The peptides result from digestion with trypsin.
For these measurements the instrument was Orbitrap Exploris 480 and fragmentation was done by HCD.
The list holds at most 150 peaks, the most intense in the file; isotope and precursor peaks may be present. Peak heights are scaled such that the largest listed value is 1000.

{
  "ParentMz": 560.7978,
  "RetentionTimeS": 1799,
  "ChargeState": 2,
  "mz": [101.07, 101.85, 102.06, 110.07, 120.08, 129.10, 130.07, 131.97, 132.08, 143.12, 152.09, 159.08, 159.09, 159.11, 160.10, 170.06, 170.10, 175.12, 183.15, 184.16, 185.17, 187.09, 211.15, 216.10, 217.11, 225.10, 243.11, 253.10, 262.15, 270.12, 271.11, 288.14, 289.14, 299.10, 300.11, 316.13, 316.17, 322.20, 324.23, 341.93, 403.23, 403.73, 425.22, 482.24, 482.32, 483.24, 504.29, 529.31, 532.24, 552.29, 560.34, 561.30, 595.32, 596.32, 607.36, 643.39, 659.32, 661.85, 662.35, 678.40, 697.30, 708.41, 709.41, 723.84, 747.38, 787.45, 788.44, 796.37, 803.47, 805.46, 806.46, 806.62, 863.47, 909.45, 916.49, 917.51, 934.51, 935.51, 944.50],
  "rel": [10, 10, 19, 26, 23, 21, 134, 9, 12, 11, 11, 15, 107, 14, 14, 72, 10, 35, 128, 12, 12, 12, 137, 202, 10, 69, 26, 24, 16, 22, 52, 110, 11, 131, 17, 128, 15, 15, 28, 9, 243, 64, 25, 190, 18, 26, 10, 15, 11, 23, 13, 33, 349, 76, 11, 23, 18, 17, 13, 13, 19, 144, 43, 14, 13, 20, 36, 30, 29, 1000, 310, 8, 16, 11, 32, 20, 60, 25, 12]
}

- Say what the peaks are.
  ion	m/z
y1+ +R	175.12
y2+ +S	262.15
y3+ +Y	425.22
y4+ +G	482.24
y5+ +L	595.32
y6+ +L	708.41
y7+ +P	805.46
y7++	403.23
y8+ +E	934.51
b2+ +WE	316.13
y7-H2O+	787.45
y7-NH3+	788.44
a2+	288.14
internal PL-CO	183.15
internal PL	211.15
internal PLL	324.23
E immonium	102.06
W immonium	159.09
W immonium isotope	160.10
internal PL-CO isotope	184.16
a2+ isotope	289.14
y7++ isotope	403.73
y4+ isotope	483.24
y5+ isotope	596.32
y6+ isotope	709.41
y7+ isotope	806.46
y8+ isotope	935.51

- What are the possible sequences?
    WEPLLGYSR, 99%

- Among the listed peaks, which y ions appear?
  y1, y2, y3, y4, y5, y6, y7 and y8.

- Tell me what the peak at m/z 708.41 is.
  That peak, m/z 708.41, is y6+: the last 6 residues (LLGYSR), charge 1+.